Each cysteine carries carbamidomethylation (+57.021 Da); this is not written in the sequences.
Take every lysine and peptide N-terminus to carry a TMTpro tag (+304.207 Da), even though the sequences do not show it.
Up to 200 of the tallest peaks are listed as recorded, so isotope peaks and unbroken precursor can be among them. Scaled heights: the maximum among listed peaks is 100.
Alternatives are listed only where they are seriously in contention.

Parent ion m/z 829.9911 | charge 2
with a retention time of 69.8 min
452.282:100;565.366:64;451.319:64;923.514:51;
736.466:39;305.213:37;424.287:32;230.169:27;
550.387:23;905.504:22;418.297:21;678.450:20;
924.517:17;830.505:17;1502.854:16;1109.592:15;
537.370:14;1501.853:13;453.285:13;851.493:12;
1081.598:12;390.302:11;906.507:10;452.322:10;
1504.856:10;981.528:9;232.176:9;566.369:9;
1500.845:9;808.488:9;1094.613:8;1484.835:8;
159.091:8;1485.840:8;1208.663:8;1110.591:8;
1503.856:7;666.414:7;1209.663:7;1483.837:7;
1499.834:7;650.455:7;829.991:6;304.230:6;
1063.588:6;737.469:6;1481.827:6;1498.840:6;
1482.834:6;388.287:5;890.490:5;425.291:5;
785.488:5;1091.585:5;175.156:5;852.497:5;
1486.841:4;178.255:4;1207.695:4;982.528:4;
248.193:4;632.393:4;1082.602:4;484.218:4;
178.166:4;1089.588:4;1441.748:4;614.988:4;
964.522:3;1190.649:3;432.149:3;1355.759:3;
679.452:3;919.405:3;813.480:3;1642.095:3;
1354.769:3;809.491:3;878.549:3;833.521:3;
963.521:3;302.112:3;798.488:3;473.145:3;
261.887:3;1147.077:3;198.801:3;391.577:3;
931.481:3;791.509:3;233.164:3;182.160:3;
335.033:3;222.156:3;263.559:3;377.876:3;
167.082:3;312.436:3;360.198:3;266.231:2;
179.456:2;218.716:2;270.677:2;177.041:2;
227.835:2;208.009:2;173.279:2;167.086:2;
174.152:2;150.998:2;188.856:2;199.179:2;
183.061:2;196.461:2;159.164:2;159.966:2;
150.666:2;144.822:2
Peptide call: unassigned

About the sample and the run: Organism(s): Homo sapiens. Recorded for this sample: strain: IMR-90; material: lung fibroblast culture supernatant (secretome); method: TMT multiplexed, Orbitrap Fusion Lumos; extract: tryptic peptides. Proteins were digested with trypsin.